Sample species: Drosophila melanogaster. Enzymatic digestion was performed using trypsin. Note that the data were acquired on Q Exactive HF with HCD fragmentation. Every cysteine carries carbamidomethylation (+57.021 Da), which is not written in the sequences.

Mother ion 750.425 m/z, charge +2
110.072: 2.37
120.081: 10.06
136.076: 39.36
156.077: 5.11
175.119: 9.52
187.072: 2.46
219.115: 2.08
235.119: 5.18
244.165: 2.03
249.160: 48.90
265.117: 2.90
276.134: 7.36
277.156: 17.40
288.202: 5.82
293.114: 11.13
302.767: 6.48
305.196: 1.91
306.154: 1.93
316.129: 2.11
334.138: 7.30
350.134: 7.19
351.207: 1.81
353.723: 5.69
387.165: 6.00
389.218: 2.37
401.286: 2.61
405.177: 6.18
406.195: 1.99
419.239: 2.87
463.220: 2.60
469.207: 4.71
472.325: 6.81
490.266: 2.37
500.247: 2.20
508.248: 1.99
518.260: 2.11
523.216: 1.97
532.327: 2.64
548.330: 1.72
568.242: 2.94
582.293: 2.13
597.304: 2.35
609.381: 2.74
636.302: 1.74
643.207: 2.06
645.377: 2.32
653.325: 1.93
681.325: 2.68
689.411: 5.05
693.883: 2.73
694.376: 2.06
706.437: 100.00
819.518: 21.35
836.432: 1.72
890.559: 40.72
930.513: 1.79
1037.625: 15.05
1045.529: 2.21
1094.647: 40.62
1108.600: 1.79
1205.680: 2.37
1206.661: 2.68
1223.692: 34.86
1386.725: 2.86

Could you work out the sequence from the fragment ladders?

The precursor ion at m/z 750.425 carries charge 2+, so its neutral mass is 1498.835 Da.

y series (read from the C-terminus; start 19.018, water plus a proton):
y1 175.119: +156.101 = R
y2 288.202: +113.083 = L/I
y3 401.286: +113.084 = L/I
y4 472.325: +71.039 = A
y5 609.381: +137.056 = H
y6 706.437: +97.056 = P
y7 819.518: +113.081 = L/I
y8 890.559: +71.041 = A
y9 1037.625: +147.066 = F
y10 1094.647: +57.022 = G
y11 1223.692: +129.045 = E
Beyond the last y ion, up to the whole peptide (MH+): 276.15 = a gap that may be L/I + Y (this step gives no order)

With a proton (1.007) as the starting point, the b ladder from the N-terminus reads:
b2 277.156: +276.149 = a gap that may be L/I + Y (this step gives no order)
b3 406.195: +129.039 = E
b4 463.220: +57.025 = G
b6 681.325: +218.105 = a gap that may be A + F (this step gives no order)

These singly charged ions give only part of the sequence: [gap 276.149]EGFALPHALLR. L = Leu or Ile.

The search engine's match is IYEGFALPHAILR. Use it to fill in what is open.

276.149: IY, 276.147 by calculation
Peptide mass: 1498.830 Da (calculated).

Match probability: 0.99
Fragment assignments:
175.119,y1
288.202,y2
401.286,y3
472.325,y4
609.381,y5
706.437,y6
353.723,y6^2
819.518,y7
890.559,y8
1037.625,y9
1094.647,y10
1223.692,y11
693.883,y12^2
277.156,b2
406.195,b3
463.220,b4
681.325,b6
689.411,y6-17
1205.680,y11-18
1206.661,y11-17
249.160,a2
653.325,a6
187.072,int(EG)
219.115,int(FA)
235.119,int(PH)
265.117,int(YE-28)
276.134,int(GFA)
293.114,int(YE)
306.154,int(PHA)
316.129,int(EGF-18)
334.138,int(EGF)
350.134,int(YEG)
389.218,int(GFAL)
405.177,int(EGFA)
419.239,int(ALPH)
532.327,int(PHAIL)
110.072,immonium H
120.081,immonium F
136.076,immonium Y